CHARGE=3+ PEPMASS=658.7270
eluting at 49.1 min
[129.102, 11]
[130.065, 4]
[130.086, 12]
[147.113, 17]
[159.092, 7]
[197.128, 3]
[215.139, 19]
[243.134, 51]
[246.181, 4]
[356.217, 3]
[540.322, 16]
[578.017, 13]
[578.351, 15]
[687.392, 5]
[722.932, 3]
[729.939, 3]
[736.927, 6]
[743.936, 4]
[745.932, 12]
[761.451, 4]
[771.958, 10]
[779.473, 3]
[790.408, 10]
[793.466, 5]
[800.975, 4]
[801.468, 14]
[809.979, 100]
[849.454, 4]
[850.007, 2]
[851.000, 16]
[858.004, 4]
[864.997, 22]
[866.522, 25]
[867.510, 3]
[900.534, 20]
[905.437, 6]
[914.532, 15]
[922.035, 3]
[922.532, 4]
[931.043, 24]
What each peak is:
y1: 147.113
y2: 246.181
y13^2: 761.451
y14^2: 809.979
y14^3: 540.322
y15^2: 866.522
y15^3: 578.017
y16^2: 931.043
b2: 243.134
b3: 356.217
b14^2: 771.958
b15^2: 864.997
b16^2: 914.532
y1-18: 129.102
y1-17: 130.086
y14-18^2: 800.975
y14-17^2: 801.468
y15-17^2: 858.004
y16-18^2: 922.035
y16-17^2: 922.532
a2: 215.139
internal-PV: 197.128
immonium W: 159.092
y15^3 isotope: 578.351
Putative peptide: IEIPVIGRPRPNISWVK
Probability: 90%
Precursor mass error: +0.9 ppm
Explained intensity: 79%
Backbone bonds with an ion: 7 of 16
Taxon: Homo sapiens
Neutral mass: 1973.159 Da

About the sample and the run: Material from Homo sapiens was analysed. The sample: material: right atrium biopsy; clinical group: mitral valve regurgitation; fraction: 7. Digestion protease: trypsin. Acquisition: HCD on Q Exactive.